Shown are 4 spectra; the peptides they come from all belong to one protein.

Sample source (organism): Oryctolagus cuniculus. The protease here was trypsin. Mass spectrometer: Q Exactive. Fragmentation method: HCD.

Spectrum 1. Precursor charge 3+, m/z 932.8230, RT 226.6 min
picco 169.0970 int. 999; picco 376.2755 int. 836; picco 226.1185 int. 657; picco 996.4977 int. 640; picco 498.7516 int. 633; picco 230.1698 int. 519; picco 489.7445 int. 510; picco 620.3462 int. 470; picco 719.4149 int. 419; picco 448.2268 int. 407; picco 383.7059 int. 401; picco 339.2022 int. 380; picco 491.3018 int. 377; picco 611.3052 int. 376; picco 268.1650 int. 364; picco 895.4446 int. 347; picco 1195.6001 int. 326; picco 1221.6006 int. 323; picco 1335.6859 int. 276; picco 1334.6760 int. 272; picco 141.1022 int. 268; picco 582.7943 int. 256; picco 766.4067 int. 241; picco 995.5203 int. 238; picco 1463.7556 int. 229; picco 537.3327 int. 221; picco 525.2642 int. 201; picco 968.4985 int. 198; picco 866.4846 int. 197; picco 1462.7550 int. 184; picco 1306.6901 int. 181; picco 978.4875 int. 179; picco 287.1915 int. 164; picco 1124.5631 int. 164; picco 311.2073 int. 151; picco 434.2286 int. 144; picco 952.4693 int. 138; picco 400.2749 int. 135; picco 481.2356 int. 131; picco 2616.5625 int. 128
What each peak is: y1+ 376.2755, y2+ 491.3018, y3+ 620.3462, y4+ 719.4149, y5+ 866.4846, y6+ 995.5203, y7+ 1124.5631, y8+ 1195.6001, y11+ 1462.7550, b1+ 287.1915, b2+ 400.2749, b3+ 537.3327, b5+ 766.4067, b5++ 383.7059, b6+ 895.4446, b6++ 448.2268, b7+ 996.4977, b7++ 498.7516, b9++ 582.7943, b10+ 1221.6006, b10++ 611.3052, b11+ 1334.6760, b7-H2O+ 978.4875, b7-H2O++ 489.7445, a7+ 968.4985, a11+ 1306.6901, int(PA-CO) 141.1022, int(PA) 169.0970, int(PAG) 226.1185, int(GLP) 268.1650, int(PAGL) 339.2022, whole tag 230.1698, b11+ isotope 1335.6859, y11+ isotope 1463.7556
Candidates:
- [TMT6plex]-GLHNDETPAGLPAVAEEFVEDK[TMT6plex]: 99%

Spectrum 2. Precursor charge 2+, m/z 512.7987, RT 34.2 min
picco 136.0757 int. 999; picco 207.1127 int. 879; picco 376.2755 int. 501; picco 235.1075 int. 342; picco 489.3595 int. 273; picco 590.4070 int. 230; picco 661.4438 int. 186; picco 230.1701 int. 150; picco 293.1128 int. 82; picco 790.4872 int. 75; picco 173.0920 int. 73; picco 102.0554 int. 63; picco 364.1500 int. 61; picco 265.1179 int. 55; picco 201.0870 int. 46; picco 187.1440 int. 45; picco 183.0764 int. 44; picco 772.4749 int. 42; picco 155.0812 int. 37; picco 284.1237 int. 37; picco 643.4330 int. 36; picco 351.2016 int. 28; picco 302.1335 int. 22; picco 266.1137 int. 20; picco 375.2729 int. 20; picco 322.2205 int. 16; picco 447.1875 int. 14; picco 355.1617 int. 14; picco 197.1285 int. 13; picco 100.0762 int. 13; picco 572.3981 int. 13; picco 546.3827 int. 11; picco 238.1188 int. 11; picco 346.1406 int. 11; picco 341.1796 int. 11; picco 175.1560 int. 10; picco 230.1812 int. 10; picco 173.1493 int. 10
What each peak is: y1+ 376.2755, y2+ 489.3595, y3+ 590.4070, y4+ 661.4438, y5+ 790.4872, b2+ 235.1075, b3+ 364.1500, y3-H2O+ 572.3981, y4-H2O+ 643.4330, y4-H2O++ 322.2205, y5-H2O+ 772.4749, b3-H2O+ 346.1406, a2+ 207.1127, int(AT-H2O) 155.0812, int(AT) 173.0920, int(EA-H2O) 183.0764, int(EA) 201.0870, int(YE-CO) 265.1179, int(EAT-H2O) 284.1237, int(YE) 293.1128, int(EAT) 302.1335, immonium E 102.0554, immonium Y 136.0757, whole tag 230.1701
Candidates:
- AYEATLK[TMT6plex]: 99%

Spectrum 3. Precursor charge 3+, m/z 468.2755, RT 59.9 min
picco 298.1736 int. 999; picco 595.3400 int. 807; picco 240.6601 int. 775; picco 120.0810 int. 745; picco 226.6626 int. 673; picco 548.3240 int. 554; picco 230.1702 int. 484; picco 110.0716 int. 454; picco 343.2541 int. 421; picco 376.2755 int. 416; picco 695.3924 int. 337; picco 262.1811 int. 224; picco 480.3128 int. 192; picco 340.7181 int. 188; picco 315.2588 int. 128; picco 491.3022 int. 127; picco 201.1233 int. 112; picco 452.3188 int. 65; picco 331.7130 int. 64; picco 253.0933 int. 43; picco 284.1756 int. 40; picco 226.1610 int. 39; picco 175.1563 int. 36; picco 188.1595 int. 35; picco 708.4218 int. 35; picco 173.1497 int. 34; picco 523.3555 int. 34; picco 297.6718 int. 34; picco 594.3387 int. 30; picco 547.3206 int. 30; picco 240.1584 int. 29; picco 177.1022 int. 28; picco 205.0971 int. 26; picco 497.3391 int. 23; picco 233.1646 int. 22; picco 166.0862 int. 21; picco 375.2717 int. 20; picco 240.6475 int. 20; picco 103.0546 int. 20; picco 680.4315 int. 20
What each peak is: y1+ 376.2755, y2+ 491.3022, y3+ 548.3240, y4+ 695.3924, b1+ 343.2541, b2+ 480.3128, b2++ 240.6601, b3+ 595.3400, b3++ 298.1736, b4+ 708.4218, a1+ 315.2588, a2+ 452.3188, a4+ 680.4315, int(FG-CO) 177.1022, int(FG) 205.0971, int(HD) 253.0933, immonium H 110.0716, immonium F 120.0810, whole tag 230.1702
Candidates:
- [TMT6plex]-LHDIFGDK[TMT6plex]: 99%

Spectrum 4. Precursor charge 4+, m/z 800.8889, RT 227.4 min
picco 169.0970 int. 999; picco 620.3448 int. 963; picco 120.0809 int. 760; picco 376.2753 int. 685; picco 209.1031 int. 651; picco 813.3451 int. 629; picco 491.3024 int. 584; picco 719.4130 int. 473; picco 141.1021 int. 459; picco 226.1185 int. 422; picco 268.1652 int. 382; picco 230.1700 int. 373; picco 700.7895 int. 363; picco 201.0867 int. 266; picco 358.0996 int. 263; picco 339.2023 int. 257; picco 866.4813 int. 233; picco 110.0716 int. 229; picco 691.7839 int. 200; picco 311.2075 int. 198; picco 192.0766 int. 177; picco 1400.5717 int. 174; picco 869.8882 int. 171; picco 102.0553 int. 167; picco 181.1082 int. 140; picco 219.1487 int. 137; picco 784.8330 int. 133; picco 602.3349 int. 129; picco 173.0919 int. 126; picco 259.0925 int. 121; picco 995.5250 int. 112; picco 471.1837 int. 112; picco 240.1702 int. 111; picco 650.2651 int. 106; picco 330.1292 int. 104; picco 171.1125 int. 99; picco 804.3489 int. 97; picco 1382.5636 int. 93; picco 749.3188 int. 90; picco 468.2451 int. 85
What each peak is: y1+ 376.2753, y2+ 491.3024, y3+ 620.3448, y4+ 719.4130, y5+ 866.4813, y6+ 995.5250, b2+ 209.1031, b3+ 358.0996, b4+ 471.1837, b7+ 804.3489, b11++ 650.2651, b12+ 1400.5717, b12++ 700.7895, b13++ 749.3188, b14++ 784.8330, b15++ 813.3451, b16++ 869.8882, y3-H2O+ 602.3349, b12-H2O+ 1382.5636, b12-H2O++ 691.7839, a2+ 181.1082, int(PA-CO) 141.1021, int(PA) 169.0970, int(GL) 171.1125, int(AE-CO) 173.0919, int(AE) 201.0867, int(PAG) 226.1185, int(EE) 259.0925, int(GLP) 268.1652, int(AEE) 330.1292, int(PAGL) 339.2023, int(PAVAE) 468.2451, immonium E 102.0553, immonium H 110.0716, immonium F 120.0809, whole tag 230.1700
Candidates:
- AHC[Methylthio]IYGLHNDETPAGLPAVAEEFVEDK[TMT6plex]: 99%

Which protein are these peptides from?
Albumin (ALB, P49065).

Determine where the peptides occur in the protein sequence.
LHDIFGDK (90-97), AHCIYGLHNDETPAGLPAVAEEFVEDK (311-337), GLHNDETPAGLPAVAEEFVEDK (316-337), AYEATLK (376-382).

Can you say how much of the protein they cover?
The protein has 608 residues and they cover 42 of them (7%).